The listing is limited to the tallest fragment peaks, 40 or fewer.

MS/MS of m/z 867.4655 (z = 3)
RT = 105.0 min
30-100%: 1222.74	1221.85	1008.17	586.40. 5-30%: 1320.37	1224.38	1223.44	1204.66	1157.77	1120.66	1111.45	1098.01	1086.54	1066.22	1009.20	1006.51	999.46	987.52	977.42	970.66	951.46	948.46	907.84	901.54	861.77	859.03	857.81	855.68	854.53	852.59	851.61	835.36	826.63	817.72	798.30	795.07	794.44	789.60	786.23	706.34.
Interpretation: [+229.1629]-GALDLSYGPGPSLRPQNVTSWR
Certainty: 90%
Other possibilities: none
Calculated monoisotopic mass: 2599.3710 Da
Share of listed intensity explained: 38%
Bond coverage: 9 of 21
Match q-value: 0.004
Protein's organism: Mus musculus
Residues the ladder does not order: A2-D4, P9-R14, P15-N17, V18-S20, W21-R22
Ion assignments: y8 at 987.52; y15^2 at 826.63; y16^2 +Y at 907.84; y17^2 +S at 951.46; y18^2 +L at 1008.17; y21^2 +ALD at 1157.77; b4 at 586.40; b8 at 1006.51; b17^2 at 977.42; b20^2 +VTS at 1120.66; b21-H2O^2 at 1204.66; y14^2 or b14-H2O^2 at 798.30; p-H2O^3 at 861.77

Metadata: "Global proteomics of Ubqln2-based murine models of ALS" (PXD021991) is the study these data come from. The study covers Homo sapiens and Mus musculus. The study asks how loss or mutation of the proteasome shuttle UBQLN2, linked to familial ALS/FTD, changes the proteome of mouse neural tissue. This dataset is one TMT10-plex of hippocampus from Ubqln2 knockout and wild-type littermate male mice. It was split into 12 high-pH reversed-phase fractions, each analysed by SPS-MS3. Conditions of this sample: material: hippocampus; tmt channels: Ubqln2 knockout and wild type littermates mixed; method: TMT10-plex SPS-MS3, Orbitrap Fusion; fraction: 1. Digestion: trypsin. The method of fragmentation was CID. Fragment m/z values are accurate only to about 0.5.